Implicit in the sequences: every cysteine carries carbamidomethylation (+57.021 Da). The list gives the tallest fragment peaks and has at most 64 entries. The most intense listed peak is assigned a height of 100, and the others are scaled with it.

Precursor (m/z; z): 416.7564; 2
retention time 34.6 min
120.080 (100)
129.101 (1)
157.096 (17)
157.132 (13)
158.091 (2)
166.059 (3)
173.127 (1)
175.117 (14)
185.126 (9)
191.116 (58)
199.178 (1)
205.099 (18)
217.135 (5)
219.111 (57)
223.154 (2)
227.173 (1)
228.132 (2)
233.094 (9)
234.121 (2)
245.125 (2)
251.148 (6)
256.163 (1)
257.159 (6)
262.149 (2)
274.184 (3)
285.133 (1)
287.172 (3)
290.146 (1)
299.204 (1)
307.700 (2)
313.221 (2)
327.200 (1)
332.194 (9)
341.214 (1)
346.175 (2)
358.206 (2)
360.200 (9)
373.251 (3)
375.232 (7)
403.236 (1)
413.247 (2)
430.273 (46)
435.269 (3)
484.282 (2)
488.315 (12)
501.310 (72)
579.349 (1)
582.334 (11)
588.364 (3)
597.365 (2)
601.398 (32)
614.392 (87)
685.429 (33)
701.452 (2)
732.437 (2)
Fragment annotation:
120.080,imm. F
129.101,internal-GV-CO
157.096,internal-GV
157.132,internal-AL-CO
158.091,y1-NH3
175.117,y1
185.126,internal-AL
191.116,a2
219.111,b2
228.132,internal-AGV
256.163,internal-ALA
257.159,y2-NH3
274.184,y2
307.700,y6++
327.200,internal-AGVV
332.194,b3
341.214,internal-LAGV
373.251,y3
413.247,y4-NH3
430.273,y4
484.282,y5-NH3
501.310,y5
597.365,y6-NH3
614.392,y6
685.429,y7
Assignment: FALAGVVR
Estimated confidence: secure, 99%
Alternatives: none found
Calculated monoisotopic mass: 831.4967 Da; Error: +1.9 ppm; Explained intensity: 79%; Backbone bonds with an ion: 7 of 7; Measured neutral mass: 831.498 Da

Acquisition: Digestion of the proteins employed trypsin. Instrument: Orbitrap Exploris 480, HCD.